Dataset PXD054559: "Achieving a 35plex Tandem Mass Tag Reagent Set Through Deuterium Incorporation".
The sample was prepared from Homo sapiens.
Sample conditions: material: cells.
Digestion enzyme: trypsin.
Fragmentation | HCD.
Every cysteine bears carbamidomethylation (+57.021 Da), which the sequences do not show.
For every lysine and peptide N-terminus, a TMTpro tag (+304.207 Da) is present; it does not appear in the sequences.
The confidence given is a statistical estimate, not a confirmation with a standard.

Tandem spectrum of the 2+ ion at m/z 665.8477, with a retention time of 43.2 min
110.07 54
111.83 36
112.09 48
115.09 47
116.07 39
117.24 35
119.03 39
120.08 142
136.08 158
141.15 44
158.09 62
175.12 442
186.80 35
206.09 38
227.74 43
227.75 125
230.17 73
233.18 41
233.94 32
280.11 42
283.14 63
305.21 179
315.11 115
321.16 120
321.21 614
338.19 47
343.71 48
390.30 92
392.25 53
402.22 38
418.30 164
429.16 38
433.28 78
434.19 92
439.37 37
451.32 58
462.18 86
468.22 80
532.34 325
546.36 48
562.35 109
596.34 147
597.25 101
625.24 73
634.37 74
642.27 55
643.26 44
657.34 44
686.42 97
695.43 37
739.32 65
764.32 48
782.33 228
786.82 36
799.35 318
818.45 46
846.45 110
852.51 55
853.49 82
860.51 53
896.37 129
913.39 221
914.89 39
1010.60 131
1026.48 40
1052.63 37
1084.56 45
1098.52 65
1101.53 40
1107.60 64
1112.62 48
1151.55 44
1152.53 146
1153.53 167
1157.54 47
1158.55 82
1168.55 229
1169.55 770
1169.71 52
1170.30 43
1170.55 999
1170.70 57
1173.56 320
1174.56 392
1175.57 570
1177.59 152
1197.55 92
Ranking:
  LNPGCFYR, high
Modified residues: only the fixed ones
Formula: C54[13C]7H92N14[15N]2O15S
Monoisotopic mass: 1329.6824 Da
Precursor mass error: -1.2 ppm
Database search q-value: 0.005
Protein match: Fibronectin type-III domain-containing protein 3A (FNDC3A, Q9Y2H6)
Location: 628-635
Protein's organism: Homo sapiens
Observed mass: 1329.681 Da
Order taken from the database: P3-G4
Assignments:
imm R-NH3: 112.09
imm F: 120.08
imm Y: 136.08
y1-NH3: 158.09
y1: 175.12
tag ion: 305.21
PGC internal: 315.11
y2-NH3: 321.16
y2: 338.19
a1: 390.30
b1: 418.30
NPGC internal: 429.16
PGCF internal: 462.18
y3-NH3: 468.22
b2: 532.34
PGCFY internal: 625.24
precursor-NH3^2: 657.34
b4: 686.42
y6-NH3: 782.33
y6: 799.35
a5: 818.45
b5: 846.45
y7-NH3: 896.37
y7: 913.39